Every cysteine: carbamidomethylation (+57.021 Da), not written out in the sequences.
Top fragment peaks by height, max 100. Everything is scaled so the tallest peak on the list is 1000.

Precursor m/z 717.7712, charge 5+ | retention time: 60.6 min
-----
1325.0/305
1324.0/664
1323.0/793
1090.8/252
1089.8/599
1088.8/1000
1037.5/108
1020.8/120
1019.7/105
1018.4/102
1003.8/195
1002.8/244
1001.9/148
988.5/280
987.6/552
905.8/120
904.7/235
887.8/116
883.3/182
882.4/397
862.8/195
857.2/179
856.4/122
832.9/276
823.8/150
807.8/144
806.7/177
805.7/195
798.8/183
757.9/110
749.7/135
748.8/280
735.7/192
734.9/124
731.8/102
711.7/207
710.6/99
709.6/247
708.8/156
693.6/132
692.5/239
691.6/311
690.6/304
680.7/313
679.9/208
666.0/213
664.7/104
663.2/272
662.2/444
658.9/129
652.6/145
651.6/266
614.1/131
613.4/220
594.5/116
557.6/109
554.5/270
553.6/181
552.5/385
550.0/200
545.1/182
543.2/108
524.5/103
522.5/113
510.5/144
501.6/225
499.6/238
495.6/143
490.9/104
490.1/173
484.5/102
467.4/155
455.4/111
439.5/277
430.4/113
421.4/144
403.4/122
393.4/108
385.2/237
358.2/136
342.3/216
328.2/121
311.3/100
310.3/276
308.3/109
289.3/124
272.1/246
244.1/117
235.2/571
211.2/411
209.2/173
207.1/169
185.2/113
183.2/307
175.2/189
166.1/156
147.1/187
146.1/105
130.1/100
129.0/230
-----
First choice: QCLVAHPVNPPYHVPLVELVPHPETAPATMDR (confident)
Modifications: only the fixed ones
Elemental formula: C161H250N44O45S2
Calculated monoisotopic mass: 3583.8068 Da
Mass error: +3.6 ppm
Bonds covered: 13 of 31
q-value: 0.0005
Neutral mass: 3583.820 Da
Order not shown by the fragments: Q1-C2, L3-V4, A5-H6, P7-N9, P10-L16, E18-V20, P21-H22, P23-E24, T25-A26, P27-A28, M30-D31
Annotation: 1088.8 = y10, 1323.0 = y12, 1324.0 = y12 M+1, 1089.8 = y10 M+1, 662.2 = y12^2, 211.2 = y3^2, 882.4 = y16^2, 691.6 = b6-18 or y19^3, 690.6 = y6, 832.9 = y15^2, 554.5 = b5-18, 709.6 = b6, 501.6 = b4, 862.8 = y8, 175.2 = y1, 510.5 = b9^2, 421.4 = y3, 289.3 = b2, 887.8 = b8-18, 522.5 = y4, 1019.7 = b9, 484.5 = b4-17, 710.6 = b6 M+1

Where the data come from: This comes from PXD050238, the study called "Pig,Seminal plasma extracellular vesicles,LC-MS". The sample analysed here came from Sus scrofa domesticus. Sample conditions: strain: Yorkshire; material: seminal plasma extracellular vesicles; extract: ultracentrifugation-isolated vesicles, urea lysis, FASP trypsin digest. The protease here was trypsin. Peptides were fragmented with HCD and the spectra were recorded on Orbitrap Fusion. MS2 resolution: low (0.5 m/z tolerance).